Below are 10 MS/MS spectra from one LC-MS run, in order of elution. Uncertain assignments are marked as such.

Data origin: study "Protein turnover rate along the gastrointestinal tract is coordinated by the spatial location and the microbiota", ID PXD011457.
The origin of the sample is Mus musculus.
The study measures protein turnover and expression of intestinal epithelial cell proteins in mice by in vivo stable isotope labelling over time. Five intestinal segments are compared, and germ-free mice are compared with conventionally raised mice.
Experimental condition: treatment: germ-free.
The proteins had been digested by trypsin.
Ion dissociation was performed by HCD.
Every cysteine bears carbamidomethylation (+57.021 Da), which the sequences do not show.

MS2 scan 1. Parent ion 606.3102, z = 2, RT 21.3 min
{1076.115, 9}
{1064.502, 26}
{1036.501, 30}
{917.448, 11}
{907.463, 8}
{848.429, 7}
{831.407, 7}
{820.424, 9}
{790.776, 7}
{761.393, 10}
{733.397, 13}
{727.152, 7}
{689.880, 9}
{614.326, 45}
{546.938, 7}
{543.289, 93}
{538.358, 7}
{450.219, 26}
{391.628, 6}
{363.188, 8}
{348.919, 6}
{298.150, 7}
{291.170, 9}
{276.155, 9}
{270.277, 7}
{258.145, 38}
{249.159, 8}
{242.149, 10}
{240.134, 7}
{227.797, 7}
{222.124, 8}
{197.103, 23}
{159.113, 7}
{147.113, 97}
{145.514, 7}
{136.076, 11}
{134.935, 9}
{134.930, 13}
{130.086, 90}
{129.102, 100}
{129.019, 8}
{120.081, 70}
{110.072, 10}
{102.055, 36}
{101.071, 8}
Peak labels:
147.113 y1
276.155 y2
363.188 y3
450.219 y4
543.289 b5
614.326 b6
761.393 b7
848.429 b8
1064.502 b10
129.102 y1-H2O
130.086 y1-NH3
258.145 y2-H2O
197.103 b2-NH3
298.150 b3-NH3
831.407 b8-NH3
917.448 b9-H2O
733.397 a7
1036.501 a10
102.055 E immonium
120.081 F immonium
Candidate: GRTLDAFSSEK as its M+1 isotope, 0.99
Backbone bonds with an ion: 6 of 10
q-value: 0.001
Organism: Mus musculus

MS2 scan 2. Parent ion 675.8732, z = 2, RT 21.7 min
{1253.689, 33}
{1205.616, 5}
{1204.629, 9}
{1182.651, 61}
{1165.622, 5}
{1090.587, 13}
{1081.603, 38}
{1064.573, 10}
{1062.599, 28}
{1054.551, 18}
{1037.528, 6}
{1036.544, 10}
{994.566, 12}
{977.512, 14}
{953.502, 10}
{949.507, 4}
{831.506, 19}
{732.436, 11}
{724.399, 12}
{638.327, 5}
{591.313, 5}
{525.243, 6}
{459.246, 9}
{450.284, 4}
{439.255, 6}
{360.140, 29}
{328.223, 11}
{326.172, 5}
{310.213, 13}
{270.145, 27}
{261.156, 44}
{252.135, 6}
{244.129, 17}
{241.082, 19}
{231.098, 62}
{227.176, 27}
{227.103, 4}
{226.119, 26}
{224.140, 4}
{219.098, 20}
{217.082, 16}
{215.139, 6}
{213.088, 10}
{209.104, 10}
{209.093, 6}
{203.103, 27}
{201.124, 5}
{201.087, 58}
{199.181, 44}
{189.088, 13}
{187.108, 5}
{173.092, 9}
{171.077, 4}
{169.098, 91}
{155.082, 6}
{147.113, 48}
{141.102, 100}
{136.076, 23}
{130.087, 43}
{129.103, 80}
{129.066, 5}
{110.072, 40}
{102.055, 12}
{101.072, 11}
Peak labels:
147.113 y1
261.156 y2
732.436 y6
831.506 y7
994.566 y8
1081.603 y9
1182.651 y10
1253.689 y11
169.098 b2
270.145 b3
977.512 b9
1090.587 b10
1204.629 b11
129.103 y1-H2O
130.087 y1-NH3
244.129 y2-NH3
1064.573 y9-NH3
1165.622 y10-NH3
252.135 b3-H2O
141.102 a2
949.507 a9
1062.599 a10
155.082 AT-H2O internal
171.077 TS-H2O internal
173.092 AT internal
189.088 TS internal
203.103 TT internal
215.139 TI internal
136.076 Y immonium
Candidate: PATSYVRTTINK, 0.99
Precursor error: +1.1 ppm
Backbone bonds with an ion: 9 of 11
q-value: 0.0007
Organism: Mus musculus

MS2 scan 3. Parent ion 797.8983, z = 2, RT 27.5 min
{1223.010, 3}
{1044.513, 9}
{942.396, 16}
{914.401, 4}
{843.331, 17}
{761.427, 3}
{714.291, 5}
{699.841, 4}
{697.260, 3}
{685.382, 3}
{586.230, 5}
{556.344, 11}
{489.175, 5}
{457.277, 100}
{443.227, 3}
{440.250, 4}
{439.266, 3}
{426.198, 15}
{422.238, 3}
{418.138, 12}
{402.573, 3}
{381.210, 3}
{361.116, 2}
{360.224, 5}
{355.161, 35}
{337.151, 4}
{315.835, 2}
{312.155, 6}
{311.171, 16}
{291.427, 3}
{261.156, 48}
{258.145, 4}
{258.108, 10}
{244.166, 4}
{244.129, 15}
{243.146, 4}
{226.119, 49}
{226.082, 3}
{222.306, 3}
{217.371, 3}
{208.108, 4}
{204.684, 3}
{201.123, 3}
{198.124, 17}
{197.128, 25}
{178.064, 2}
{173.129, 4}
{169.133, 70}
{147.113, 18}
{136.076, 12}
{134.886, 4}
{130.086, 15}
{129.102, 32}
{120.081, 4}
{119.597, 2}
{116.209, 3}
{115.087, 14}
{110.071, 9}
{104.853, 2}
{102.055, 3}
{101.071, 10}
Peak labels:
147.113 y1
261.156 y2
360.224 y3
457.277 y4
556.344 y5
685.382 y6
1044.513 y9
699.841 y12++
197.128 b2
422.238 b4
129.102 y1-H2O
130.086 y1-NH3
243.146 y2-H2O
244.129 y2-NH3
439.266 y4-H2O
440.250 y4-NH3
169.133 a2
198.124 PQ-CO internal
226.119 PQ internal
258.108 QE internal
311.171 PVN internal
337.151 PQE-H2O internal
355.161 PQE internal
361.116 EAC internal
418.138 CQE internal
426.198 PQEA internal
489.175 QEAC internal
586.230 PQEAC internal
714.291 PQEACQ internal
101.071 Q immonium
102.055 E immonium
Candidate: PVPQEACQEVPVNK, 0.99
Precursor error: -0.0 ppm
Backbone bonds with an ion: 9 of 13
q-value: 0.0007
Organism: Mus musculus

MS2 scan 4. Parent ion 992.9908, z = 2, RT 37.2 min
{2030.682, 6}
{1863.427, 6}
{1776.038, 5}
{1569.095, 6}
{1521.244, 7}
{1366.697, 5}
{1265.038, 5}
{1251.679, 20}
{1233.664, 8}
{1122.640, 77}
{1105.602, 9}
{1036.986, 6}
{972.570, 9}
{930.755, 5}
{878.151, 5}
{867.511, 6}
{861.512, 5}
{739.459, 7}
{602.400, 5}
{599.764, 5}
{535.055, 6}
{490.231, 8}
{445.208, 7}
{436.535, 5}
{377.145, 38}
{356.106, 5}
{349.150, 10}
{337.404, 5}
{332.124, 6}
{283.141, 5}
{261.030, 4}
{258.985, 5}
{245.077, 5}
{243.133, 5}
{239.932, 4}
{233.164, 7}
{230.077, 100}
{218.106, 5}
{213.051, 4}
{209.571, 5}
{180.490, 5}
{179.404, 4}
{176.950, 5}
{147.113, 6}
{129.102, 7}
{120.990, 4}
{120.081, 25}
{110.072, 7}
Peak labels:
147.113 y1
602.400 y5
739.459 y6
867.511 y7
1122.640 y10
1251.679 y11
1366.697 y12
230.077 b2
377.145 b3
490.231 b4
129.102 y1-H2O
1105.602 y10-NH3
1233.664 y11-H2O
213.051 b2-NH3
349.150 a3
243.133 LE internal
245.077 ED internal
110.072 H immonium
120.081 F immonium
Candidate: N[Deamidated]NFLEDEPSAQHRLVSK, 0.50; or NN[Deamidated]FLEDEPSAQHRLVSK, 0.45
These differ only in where the modification sits.
Organism: Mus musculus

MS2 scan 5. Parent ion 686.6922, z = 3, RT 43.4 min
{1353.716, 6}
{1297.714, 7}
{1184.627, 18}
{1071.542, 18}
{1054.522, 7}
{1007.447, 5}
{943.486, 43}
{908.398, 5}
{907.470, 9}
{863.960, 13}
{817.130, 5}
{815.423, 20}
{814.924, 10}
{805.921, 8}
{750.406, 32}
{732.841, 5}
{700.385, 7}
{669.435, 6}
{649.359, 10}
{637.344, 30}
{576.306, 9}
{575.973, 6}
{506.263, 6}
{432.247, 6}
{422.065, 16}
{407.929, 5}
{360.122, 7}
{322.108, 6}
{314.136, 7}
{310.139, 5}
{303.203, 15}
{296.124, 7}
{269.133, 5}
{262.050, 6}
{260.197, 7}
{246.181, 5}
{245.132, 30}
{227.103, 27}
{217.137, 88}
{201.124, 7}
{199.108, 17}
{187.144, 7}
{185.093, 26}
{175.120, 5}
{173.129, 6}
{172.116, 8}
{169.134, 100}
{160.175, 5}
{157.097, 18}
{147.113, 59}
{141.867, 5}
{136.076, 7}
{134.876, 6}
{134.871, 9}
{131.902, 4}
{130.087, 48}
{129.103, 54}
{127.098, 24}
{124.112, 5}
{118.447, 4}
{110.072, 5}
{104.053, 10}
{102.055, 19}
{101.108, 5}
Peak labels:
147.113 y1
246.181 y2
303.203 y3
432.247 y4
943.486 y8
1071.542 y9
1184.627 y10
1297.714 y11
649.359 y11++
750.406 y13++
814.924 y14++
575.973 y15+++
245.132 b2
129.103 y1-H2O
130.087 y1-NH3
1054.522 y9-NH3
805.921 y14-H2O++
217.137 a2
157.097 GV internal
185.093 SP internal
199.108 PE-CO internal
227.103 PE internal
296.124 SPE-H2O internal
314.136 SPE internal
101.108 K immonium
102.055 E immonium
104.053 M immonium
576.306 y15+++ isotope
815.423 y14++ isotope
Candidate: LMSPETTLLQPREEEGVK as its M+1 isotope, 0.99
Backbone bonds with an ion: 12 of 17
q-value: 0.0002

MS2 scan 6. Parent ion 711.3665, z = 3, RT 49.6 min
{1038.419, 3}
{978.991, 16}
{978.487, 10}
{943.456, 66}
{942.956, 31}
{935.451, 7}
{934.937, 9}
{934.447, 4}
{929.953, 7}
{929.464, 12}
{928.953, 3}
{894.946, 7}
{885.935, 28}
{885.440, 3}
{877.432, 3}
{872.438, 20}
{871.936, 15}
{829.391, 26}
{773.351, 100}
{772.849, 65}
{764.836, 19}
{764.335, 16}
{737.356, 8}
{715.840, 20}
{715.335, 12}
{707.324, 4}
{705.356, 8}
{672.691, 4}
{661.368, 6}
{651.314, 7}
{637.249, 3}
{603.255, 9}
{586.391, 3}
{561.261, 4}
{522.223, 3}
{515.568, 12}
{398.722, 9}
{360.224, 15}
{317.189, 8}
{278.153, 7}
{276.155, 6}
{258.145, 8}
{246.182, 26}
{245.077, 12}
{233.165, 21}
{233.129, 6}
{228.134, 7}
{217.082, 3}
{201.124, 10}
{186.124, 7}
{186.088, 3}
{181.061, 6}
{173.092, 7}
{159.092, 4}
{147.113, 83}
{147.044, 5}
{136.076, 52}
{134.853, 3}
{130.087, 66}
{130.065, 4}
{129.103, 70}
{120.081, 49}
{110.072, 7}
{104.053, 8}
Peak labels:
147.113 y1
246.182 y2
360.224 y3
586.391 y5
245.077 b2
603.255 b5
715.335 b11++
772.849 b12++
829.391 b13++
885.935 b14++
942.956 b15++
129.103 y1-H2O
130.087 y1-NH3
561.261 b9-NH3++
764.335 b12-NH3++
934.447 b15-NH3++
217.082 a2
228.134 LN internal
104.053 M immonium
110.072 H immonium
136.076 Y immonium
715.840 b11++ isotope
764.836 b12-NH3++ isotope
773.351 b12++ isotope
943.456 b15++ isotope
Candidate: DEMARHLREYQDLLNVK as its M+2 isotope, 0.99
Backbone bonds with an ion: 8 of 16
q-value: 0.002
Organism: Mus musculus

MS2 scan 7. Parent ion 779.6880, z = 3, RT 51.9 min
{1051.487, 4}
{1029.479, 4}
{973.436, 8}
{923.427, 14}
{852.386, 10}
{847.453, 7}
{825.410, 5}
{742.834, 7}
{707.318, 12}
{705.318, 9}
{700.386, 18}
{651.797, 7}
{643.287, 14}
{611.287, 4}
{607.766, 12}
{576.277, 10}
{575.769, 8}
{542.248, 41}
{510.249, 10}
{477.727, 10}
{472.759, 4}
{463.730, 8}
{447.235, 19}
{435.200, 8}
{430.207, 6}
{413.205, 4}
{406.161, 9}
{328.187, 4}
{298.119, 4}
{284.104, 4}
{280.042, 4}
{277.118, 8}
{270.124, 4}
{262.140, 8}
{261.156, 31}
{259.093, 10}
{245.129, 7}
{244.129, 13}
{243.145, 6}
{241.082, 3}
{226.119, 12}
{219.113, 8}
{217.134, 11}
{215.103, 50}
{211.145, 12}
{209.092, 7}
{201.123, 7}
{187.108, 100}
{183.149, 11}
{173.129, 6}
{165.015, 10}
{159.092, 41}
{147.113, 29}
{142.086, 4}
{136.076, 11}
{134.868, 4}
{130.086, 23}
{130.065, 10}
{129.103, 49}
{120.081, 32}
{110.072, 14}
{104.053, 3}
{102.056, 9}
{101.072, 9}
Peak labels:
147.113 y1
261.156 y2
447.235 y3
576.277 y4
705.318 y5
852.386 y6
923.427 y7
1051.487 y8
215.103 b2
328.187 b3
825.410 b7
413.205 b7++
477.727 b8++
542.248 b9++
607.766 b10++
643.287 b11++
707.318 b12++
742.834 b13++
129.103 y1-H2O
130.086 y1-NH3
243.145 y2-H2O
244.129 y2-NH3
430.207 y3-NH3
187.108 a2
219.113 AF internal
241.082 EE-H2O internal
259.093 EE internal
277.118 FE internal
406.161 FEE internal
101.072 Q immonium
102.056 E immonium
104.053 M immonium
110.072 H immonium
120.081 F immonium
159.092 W immonium
Candidate: DVLGM[Oxidation]RHEEMAQAFEEWNK as its M+1 isotope, 0.99
Backbone bonds with an ion: 14 of 18
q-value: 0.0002
Organism: Mus musculus

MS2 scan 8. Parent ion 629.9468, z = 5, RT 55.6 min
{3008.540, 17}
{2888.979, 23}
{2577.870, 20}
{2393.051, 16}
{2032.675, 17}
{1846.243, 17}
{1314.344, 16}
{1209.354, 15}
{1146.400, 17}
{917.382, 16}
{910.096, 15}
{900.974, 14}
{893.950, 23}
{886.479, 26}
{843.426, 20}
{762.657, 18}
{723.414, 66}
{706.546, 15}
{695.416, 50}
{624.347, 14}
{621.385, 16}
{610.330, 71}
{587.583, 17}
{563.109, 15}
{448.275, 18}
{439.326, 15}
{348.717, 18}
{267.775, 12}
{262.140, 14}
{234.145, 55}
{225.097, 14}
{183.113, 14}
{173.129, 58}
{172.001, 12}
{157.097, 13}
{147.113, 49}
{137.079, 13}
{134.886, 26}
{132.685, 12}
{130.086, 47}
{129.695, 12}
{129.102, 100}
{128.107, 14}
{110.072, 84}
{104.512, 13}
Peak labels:
147.113 y1
234.145 y2
448.275 y4
886.479 y17++
610.330 b5
723.414 b6
129.102 y1-H2O
130.086 y1-NH3
695.416 a6
624.347 PREQI internal
110.072 H immonium
Candidate: VPREQIVVDLSHPGVSADDQVSRLVTISK as its M+1 isotope, 0.60

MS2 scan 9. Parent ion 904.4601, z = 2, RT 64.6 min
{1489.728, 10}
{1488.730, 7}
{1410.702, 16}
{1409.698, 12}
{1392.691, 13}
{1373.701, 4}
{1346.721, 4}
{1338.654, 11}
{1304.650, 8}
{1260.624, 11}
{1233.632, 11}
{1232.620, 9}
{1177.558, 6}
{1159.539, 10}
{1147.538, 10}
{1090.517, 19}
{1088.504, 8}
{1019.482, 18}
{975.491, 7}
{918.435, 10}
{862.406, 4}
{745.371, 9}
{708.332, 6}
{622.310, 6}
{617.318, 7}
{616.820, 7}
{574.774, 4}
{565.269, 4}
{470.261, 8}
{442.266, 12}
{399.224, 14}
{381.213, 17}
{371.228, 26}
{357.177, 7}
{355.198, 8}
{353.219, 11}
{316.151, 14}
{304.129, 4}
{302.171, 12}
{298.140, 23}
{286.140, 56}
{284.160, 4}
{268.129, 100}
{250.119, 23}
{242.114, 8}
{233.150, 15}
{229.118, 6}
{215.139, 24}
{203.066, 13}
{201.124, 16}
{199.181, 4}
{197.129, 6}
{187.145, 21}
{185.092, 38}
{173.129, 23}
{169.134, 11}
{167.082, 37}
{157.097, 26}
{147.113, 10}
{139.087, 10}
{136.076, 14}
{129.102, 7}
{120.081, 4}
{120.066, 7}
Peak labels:
120.066 y1
233.150 y2
1338.654 y12
1409.698 y13
185.092 b2
286.140 b3
399.224 b4
470.261 b5
1147.538 b11
1260.624 b12
1373.701 b13
1488.730 b14
215.139 y2-H2O
302.171 y3-H2O
167.082 b2-H2O
268.129 b3-H2O
381.213 b4-H2O
565.269 b11-H2O++
622.310 b12-NH3++
157.097 a2
371.228 a4
442.266 a5
173.129 SL-CO internal
201.124 SL internal
203.066 DS internal
229.118 ID internal
298.140 DSL-H2O internal
316.151 DSL internal
1410.702 y13 isotope
1489.728 b14 isotope
Candidate: PSTIATSMRDSLIDSLT, 0.99
Precursor error: +1.3 ppm
Backbone bonds with an ion: 10 of 16
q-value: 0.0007
Organism: Mus musculus

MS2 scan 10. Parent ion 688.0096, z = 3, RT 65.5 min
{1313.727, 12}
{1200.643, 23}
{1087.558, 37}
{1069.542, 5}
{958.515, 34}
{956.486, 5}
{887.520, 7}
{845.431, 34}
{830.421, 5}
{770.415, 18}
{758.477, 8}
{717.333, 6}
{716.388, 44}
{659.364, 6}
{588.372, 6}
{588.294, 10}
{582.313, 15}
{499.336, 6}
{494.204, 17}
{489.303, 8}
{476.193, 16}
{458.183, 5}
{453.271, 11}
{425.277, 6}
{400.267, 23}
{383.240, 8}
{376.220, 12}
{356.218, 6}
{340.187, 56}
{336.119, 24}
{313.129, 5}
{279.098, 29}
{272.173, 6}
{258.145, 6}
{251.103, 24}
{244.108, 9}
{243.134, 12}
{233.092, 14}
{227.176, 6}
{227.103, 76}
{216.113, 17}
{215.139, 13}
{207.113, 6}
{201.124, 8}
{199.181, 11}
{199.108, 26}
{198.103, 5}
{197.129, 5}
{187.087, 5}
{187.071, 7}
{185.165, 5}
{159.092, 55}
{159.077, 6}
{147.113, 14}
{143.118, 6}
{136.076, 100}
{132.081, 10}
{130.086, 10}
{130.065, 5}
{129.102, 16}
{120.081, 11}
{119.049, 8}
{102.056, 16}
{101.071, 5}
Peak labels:
147.113 y1
400.267 y3
499.336 y4
659.364 y5
716.388 y6
845.431 y7
958.515 y8
1087.558 y9
1200.643 y10
1313.727 y11
770.415 y13++
279.098 b2
336.119 b3
129.102 y1-H2O
130.086 y1-NH3
383.240 y3-NH3
1069.542 y9-H2O
251.103 a2
159.077 EG-CO internal
187.071 EG internal
197.129 VP internal
199.108 PE-CO internal
199.181 LL-CO internal
215.139 EL-CO internal
216.113 GW-CO internal
227.103 PE internal
227.176 LL internal
243.134 EL internal
244.108 GW internal
340.187 PEL internal
356.218 ELL internal
453.271 PELL internal
582.313 PELLE internal
102.056 E immonium
136.076 Y immonium
159.092 W immonium
Candidate: YDGWPELLELEGCVPRK as its M+1 isotope, 0.99
Backbone bonds with an ion: 13 of 16
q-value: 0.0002
Organism: Mus musculus